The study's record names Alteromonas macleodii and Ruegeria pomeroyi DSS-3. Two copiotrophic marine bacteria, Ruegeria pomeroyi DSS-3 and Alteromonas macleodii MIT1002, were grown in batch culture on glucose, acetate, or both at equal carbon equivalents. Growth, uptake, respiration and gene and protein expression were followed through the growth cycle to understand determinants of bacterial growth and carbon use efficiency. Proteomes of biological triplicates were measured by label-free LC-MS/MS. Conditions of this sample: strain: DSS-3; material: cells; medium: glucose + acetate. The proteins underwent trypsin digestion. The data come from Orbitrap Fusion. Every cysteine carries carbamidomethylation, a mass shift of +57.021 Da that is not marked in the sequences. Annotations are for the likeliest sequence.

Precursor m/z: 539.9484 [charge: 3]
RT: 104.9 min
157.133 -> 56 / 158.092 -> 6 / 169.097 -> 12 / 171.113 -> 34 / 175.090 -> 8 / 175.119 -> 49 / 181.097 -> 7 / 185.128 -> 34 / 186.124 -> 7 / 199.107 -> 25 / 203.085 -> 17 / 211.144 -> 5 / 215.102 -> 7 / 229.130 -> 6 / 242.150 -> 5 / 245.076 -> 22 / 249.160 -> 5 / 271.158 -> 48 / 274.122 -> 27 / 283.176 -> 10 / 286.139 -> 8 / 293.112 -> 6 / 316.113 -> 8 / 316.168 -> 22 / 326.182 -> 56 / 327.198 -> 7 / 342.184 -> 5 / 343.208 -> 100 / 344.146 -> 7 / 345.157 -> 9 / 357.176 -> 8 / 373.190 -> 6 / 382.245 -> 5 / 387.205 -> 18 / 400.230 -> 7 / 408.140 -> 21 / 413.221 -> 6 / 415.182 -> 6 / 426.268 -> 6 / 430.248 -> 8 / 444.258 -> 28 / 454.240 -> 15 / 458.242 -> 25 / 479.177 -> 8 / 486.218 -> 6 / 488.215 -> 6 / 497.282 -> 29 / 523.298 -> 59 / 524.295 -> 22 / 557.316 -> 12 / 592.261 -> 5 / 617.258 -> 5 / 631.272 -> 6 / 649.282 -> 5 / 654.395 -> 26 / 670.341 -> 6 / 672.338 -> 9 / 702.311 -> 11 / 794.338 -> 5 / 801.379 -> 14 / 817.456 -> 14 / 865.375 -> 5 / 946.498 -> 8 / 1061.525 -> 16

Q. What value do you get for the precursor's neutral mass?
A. A neutral mass of 1616.823 Da follows from (m/z − 1.00728) × 3.

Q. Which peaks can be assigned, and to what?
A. 157.133 is a2, 158.092 is y1-NH3, 169.097 is int PA, 171.113 is int AV, 175.090 is int MA-CO, 175.119 is y1, 181.097 is int PT-H2O, 185.128 is b2, 199.107 is int PT, 203.085 is int MA, 211.144 is int IP, 215.102 is int VD, 229.130 is y2-NH3, 242.150 is int AAV, 245.076 is int DE, 271.158 is y5++, 274.122 is int MAA, 286.139 is int AVD, 293.112 is int EY, 316.168 is b3, 326.182 is y3-NH3, 343.208 is y3, 344.146 is int VDE, 357.176 is int AAVD, 373.190 is int MAAV, 387.205 is b4, 400.230 is y7-H2O++, 408.140 is int DEY, 415.182 is int AVDE, 430.248 is a5, 444.258 is y4, 458.242 is b5, 523.298 is y5-H2O, 557.316 is b6, 654.395 is y6, 672.338 is b7, 801.379 is b8, 817.456 is y7, 946.498 is y8, 1061.525 is y9

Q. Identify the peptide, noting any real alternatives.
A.
* ALMAAVDEYIPTPAR, probability 99%

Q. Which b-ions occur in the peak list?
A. b2, b3, b4, b5, b6, b7 and b8.